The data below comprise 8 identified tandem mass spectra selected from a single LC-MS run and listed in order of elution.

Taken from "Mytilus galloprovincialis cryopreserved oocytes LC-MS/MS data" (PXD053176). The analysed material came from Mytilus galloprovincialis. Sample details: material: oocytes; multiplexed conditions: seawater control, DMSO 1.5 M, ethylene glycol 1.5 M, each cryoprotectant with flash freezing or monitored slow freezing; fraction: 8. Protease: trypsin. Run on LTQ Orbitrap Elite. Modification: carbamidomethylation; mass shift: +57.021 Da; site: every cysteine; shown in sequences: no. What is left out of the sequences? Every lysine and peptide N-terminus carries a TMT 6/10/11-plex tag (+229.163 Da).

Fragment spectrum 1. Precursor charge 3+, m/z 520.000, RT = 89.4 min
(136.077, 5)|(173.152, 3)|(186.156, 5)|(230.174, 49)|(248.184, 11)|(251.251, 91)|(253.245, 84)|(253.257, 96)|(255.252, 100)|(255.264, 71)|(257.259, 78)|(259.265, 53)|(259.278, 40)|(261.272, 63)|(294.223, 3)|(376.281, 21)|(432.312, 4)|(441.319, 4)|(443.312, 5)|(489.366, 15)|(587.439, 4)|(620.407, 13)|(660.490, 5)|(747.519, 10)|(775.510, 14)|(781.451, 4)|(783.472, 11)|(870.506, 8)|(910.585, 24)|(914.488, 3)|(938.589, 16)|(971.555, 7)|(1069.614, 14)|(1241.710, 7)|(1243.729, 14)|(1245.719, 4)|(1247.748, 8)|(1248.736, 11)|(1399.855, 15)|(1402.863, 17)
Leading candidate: KTSYMLK
Match confidence: very likely, 90%
Explained intensity: 22%
Neutral mass: 1556.978 Da
Matched peaks:
136.077,Imm-Y
230.174,tag ion
294.223,b1^2
376.281,y1
489.366,y2
587.439,b1
620.407,y3
660.490,a2
747.519,a3
775.510,b3
783.472,y4
870.506,y5
910.585,a4
938.589,b4
971.555,y6
1069.614,b5

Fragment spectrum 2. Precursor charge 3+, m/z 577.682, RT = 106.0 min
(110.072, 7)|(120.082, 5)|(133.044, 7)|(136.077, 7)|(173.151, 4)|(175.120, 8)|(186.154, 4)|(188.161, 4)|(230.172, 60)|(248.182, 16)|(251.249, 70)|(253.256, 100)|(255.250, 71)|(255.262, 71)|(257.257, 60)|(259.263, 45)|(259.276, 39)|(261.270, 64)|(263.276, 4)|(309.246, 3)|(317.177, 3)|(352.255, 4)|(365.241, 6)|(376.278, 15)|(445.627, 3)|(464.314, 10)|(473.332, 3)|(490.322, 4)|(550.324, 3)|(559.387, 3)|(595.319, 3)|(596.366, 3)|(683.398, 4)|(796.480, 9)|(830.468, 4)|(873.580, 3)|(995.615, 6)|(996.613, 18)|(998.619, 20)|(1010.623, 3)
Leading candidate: KWQFSGYK
Match confidence: very likely, 90%
Explained intensity: 13%
Neutral mass: 1730.024 Da
Matched peaks:
120.082,Imm-F
136.077,Imm-Y
230.172,tag ion
376.278,y1
596.366,y3
683.398,y4
830.468,y5
873.580,a3

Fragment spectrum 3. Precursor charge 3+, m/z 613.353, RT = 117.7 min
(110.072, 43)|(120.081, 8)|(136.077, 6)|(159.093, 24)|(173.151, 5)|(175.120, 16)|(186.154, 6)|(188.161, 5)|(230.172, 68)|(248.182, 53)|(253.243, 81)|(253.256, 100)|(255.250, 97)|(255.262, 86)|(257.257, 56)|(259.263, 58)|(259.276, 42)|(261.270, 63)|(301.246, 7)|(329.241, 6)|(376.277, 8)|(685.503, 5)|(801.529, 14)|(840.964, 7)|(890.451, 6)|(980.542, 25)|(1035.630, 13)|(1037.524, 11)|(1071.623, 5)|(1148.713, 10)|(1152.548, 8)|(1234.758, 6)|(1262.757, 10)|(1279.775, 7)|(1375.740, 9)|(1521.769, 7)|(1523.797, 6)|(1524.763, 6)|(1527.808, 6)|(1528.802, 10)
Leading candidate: VKDFSLNQWSR
Match confidence: very likely, 90%
Explained intensity: 20%
Neutral mass: 1837.037 Da
Matched peaks:
120.081,Imm-F
159.093,Imm-W
175.120,y1
230.172,tag ion
301.246,a1
329.241,b1
801.529,b3
890.451,y7
1035.630,b5
1037.524,y8
1148.713,b6
1152.548,y9
1234.758,a7
1262.757,b7

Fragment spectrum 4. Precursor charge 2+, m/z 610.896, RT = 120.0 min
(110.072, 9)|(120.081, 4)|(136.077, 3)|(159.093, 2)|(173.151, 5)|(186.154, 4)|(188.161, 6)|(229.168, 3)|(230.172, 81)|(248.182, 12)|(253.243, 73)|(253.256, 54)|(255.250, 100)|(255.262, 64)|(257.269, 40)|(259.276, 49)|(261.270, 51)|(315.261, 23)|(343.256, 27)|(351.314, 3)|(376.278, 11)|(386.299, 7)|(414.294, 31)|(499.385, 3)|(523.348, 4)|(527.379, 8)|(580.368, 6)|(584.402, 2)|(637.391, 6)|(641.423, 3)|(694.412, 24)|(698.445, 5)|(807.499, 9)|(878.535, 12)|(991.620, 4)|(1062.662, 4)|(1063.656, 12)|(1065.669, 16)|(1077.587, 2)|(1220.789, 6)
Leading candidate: LAIGGGFK
Match confidence: near certain, 99%
Explained intensity: 35%
Neutral mass: 1219.777 Da
Matched peaks:
120.081,Imm-F
230.172,tag ion
315.261,a1
343.256,b1
376.278,y1
386.299,a2
414.294,b2
499.385,a3
523.348,y2
527.379,b3
580.368,y3
584.402,b4
637.391,y4
641.423,b5
694.412,y5
698.445,b6
807.499,y6
878.535,y7
1220.789,p

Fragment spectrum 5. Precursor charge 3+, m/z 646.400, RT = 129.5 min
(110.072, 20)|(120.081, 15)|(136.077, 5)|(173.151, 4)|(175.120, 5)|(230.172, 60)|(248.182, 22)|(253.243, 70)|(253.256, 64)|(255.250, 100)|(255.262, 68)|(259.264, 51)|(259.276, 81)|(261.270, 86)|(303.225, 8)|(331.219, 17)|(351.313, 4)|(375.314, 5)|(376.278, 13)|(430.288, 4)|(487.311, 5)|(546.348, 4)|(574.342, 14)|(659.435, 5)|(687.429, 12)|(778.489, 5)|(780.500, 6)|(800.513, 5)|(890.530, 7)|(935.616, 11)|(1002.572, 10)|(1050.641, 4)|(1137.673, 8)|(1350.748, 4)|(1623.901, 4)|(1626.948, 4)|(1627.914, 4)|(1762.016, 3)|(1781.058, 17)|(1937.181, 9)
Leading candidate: TVGSLISDAMKK
Match confidence: very likely, 90%
Explained intensity: 22%
Neutral mass: 1936.178 Da
Matched peaks:
230.172,tag ion
303.225,a1
331.219,b1
376.278,y1
430.288,b2
487.311,b3
546.348,a4
574.342,b4
659.435,a5
687.429,b5
800.513,b6
935.616,y4
1002.572,b8
1050.641,y5
1137.673,y6
1937.181,p

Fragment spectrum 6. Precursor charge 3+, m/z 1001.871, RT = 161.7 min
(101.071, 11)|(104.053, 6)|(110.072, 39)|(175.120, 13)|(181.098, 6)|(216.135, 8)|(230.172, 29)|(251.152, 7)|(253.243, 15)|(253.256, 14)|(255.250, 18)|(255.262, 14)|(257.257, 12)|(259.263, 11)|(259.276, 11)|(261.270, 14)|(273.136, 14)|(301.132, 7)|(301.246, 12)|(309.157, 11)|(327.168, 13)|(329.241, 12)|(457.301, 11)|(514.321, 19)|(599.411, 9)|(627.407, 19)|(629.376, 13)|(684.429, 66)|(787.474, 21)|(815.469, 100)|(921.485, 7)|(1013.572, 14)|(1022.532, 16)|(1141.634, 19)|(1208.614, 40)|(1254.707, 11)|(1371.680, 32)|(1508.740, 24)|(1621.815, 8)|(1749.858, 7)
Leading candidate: VQGIGMPTQLQLHYWTYEQLVNR
Match confidence: near certain, 99%
Explained intensity: 82%
Neutral mass: 3002.591 Da
Matched peaks:
101.071,Imm-Q
104.053,Imm-M
110.072,Imm-H
175.120,y1
230.172,tag ion
251.152,int. LH
273.136,int. HY-CO
301.132,int. HY
301.246,a1
309.157,int. PTQ-H2O
327.168,int. PTQ
329.241,b1
457.301,b2
514.321,b3
599.411,a4
627.407,b4
629.376,y5
684.429,b5
787.474,a6
815.469,b6
921.485,y7
1013.572,b8
1022.532,y8
1141.634,b9
1208.614,y9
1254.707,b10
1371.680,y10
1508.740,y11
1621.815,y12

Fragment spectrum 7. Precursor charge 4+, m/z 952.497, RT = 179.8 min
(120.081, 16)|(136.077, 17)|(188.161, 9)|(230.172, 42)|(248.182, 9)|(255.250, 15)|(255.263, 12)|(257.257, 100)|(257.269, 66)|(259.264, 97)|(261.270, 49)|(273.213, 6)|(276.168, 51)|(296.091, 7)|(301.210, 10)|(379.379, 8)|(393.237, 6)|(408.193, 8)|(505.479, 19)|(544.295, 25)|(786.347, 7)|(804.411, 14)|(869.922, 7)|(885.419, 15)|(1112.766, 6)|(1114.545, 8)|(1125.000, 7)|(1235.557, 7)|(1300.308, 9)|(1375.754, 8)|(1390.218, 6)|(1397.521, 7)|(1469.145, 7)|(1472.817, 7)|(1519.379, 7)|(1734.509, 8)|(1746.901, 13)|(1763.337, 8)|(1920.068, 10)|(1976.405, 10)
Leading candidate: ANEPYFYITSKKWQEWYVYMTDTR
Match confidence: very likely, 90%
Explained intensity: 29%
Neutral mass: 3805.959 Da
Matched peaks:
120.081,Imm-F
136.077,Imm-Y
230.172,tag ion
273.213,a1
276.168,y2
301.210,b1
408.193,int. PYF
544.295,b3
786.347,y6
804.411,b5
885.419,y7
1114.545,b7

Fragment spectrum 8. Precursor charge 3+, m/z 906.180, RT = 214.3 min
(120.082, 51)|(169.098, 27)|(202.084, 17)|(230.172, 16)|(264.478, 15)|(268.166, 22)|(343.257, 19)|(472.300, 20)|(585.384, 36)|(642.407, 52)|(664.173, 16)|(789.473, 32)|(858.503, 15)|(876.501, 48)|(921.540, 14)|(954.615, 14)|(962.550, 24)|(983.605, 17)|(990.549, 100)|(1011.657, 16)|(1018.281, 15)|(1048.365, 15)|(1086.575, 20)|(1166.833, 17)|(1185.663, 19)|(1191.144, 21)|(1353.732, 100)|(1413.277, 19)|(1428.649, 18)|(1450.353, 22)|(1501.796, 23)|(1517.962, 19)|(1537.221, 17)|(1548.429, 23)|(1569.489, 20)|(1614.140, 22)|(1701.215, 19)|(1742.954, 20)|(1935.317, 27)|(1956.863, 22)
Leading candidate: IELGFSNLIFPAVTICNVNPIR
Match confidence: very likely, 90%
Explained intensity: 59%
Neutral mass: 2715.518 Da
Matched peaks:
120.082,Imm-F
169.098,int. PA
202.084,int. SN
230.172,tag ion
268.166,int. PAV
343.257,b1
472.300,b2
585.384,b3
642.407,b4
789.473,b5
858.503,b6-H2O
876.501,b6
962.550,a7
990.549,b7
1086.575,y9
1185.663,y10
1353.732,y12